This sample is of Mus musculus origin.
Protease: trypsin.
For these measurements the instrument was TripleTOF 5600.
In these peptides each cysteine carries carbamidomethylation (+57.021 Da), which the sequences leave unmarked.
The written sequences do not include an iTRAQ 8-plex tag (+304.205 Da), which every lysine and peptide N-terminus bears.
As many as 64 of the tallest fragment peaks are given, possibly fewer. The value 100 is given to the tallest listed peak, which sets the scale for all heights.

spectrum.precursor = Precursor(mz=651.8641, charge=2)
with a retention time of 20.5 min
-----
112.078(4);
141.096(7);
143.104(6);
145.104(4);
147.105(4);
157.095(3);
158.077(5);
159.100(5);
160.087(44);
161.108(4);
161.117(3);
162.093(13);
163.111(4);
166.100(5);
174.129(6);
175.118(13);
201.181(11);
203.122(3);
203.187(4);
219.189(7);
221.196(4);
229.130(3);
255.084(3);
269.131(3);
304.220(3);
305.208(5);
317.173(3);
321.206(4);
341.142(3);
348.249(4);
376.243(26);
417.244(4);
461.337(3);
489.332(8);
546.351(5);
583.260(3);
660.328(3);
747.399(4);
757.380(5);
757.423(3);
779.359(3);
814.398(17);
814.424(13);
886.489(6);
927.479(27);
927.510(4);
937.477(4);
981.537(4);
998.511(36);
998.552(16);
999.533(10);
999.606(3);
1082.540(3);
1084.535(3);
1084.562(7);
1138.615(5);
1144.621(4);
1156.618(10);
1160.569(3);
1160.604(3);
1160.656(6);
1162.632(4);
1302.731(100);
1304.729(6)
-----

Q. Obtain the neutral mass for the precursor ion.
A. By the relation M = (m/z − 1.00728) × 2, M is 1301.714 Da.

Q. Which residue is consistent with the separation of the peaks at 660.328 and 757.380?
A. Subtraction gives 97.052, which matches the residue mass of proline (P) (97.053).

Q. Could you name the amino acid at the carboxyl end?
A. Arginine (R)

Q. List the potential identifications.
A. ALGPGGELER (99%)

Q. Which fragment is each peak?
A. y1 (175.118); tag ion (305.208); int PGGE (341.142); a1 (348.249); b1 (376.243); y3 (417.244); a2 (461.337); b2 (489.332); b3 (546.351); y6 (660.328); y7 (757.380); y8 (814.398); b7 (886.489); y9 (927.479); precursor (1302.731)

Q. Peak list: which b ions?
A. b1, b2, b3 and b7.

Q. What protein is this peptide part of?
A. Vacuolar ATPase assembly protein VMA12 (Vma12, Q5SYH2), residues 14 to 23 (not unique: other genes encoding it, 1).